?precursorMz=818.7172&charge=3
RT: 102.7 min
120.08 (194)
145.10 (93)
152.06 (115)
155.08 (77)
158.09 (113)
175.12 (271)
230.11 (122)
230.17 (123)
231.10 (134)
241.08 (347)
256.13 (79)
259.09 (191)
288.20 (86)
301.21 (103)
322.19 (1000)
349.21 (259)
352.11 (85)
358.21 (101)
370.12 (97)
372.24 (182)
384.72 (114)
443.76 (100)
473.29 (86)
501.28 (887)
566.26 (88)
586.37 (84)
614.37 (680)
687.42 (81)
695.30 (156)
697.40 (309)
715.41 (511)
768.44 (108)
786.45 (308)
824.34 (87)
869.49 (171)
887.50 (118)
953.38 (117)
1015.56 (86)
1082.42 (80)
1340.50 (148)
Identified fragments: 175.12 y(1) +R | 322.19 y(2) +F | 566.26 y(4) +ED | 695.30 y(5) +E | 824.34 y(6) +E | 953.38 y(7) +E | 1082.42 y(8) +E | 1340.50 y(10) +EE | 301.21 b(1) +(tmt)-A | 372.24 b(2) +A | 501.28 b(3) +E | 614.37 b(4) +L | 715.41 b(5) +T | 786.45 b(6) +A | 887.50 b(7) +T | 1015.56 b(8) +Q | 158.09 y(1)-NH3 | 697.40 b(5)-H2O | 768.44 b(6)-H2O | 869.49 b(7)-H2O | 473.29 a(3) | 586.37 a(4) | 687.42 a(5) | 230.11 internal TQ | 231.10 internal EE-CO | 241.08 internal EE-H2O | 259.09 internal EE | 120.08 Imm-F | 230.17 intact tag
Best match: (tmt)-AAELTATQVEEEEEEEDFR (very strong)
Modified residues: a TMT 6/10/11-plex tag on the N-terminus
Elemental formula: C100[13C]4H161N24[15N]O43
Monoisotopic mass: 2453.1285 Da
Precursor error: +0.5 ppm
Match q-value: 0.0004
Protein: WD repeat and HMG-box DNA-binding protein 1 (WDHD1, O75717)
Protein's organism: Homo sapiens
Measured neutral mass: 2453.130 Da
Stretches of unproven order: E16-D17

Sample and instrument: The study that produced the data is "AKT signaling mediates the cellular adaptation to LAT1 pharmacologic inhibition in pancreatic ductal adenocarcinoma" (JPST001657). The sample under study is from Homo sapiens. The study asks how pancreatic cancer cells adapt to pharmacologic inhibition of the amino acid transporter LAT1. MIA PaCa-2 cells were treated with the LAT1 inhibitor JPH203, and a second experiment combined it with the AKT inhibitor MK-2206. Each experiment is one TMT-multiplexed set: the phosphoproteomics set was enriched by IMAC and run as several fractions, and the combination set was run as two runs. The sample: strain: MIA PaCa-2; material: cells. Cleaved with trypsin. Analysis was carried out on Q Exactive.